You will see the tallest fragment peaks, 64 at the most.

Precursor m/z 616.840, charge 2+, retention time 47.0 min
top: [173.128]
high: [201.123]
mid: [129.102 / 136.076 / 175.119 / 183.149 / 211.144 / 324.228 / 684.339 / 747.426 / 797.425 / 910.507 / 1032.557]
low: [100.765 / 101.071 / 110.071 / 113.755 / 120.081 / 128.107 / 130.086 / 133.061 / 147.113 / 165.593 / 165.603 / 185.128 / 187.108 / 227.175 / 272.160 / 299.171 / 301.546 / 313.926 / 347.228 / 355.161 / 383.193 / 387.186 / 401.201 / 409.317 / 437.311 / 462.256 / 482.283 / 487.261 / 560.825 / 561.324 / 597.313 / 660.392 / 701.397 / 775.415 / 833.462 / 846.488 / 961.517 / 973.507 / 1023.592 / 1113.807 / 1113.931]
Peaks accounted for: 147.11 y1, 347.23 y3, 462.26 y4, 561.32 y5, 660.39 y6, 747.43 y7, 846.49 y8, 961.52 y9, 1032.56 y10, 201.12 b2, 272.16 b3, 387.19 b4, 129.10 y1-H2O, 130.09 y1-NH3, 173.13 a2, 185.13 internal IA, 187.11 internal VS, 401.20 internal DVSV
Likeliest peptide: SIADVSVVDLSK (prob. 0.99)
Theoretical neutral mass: 1231.6660 Da
Share of listed intensity explained: 49%
Cleavages seen: 9 of 11
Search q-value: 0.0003
Protein match: Uncharacterized protein Rv0048c (Rv0048c, P9WM87)
Residues: 205-216
Taxon: Mycobacterium tuberculosis
Neutral mass: 1231.665 Da
Residues whose order the peaks leave open: S1-I2, L10-S11
Probably mixed in: LPLILSDGHLR, 2+, precursor 617.37. Ions: 175.12 y1, 211.14 b2, 324.23 b3, 437.31 b4, 482.28 y4, 597.31 y5, 684.34 y6, 797.43 y7, 910.51 y8, 1023.59 y9

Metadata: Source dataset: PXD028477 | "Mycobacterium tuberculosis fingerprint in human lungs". The study's record names Homo sapiens and Mycobacterium tuberculosis H37Rv. Conditions of this sample: material: exhaled breath condensate; extract: total protein, trypsin digest. Proteins were subjected to digestion with trypsin. Note that the instrument was Q Exactive HF-X.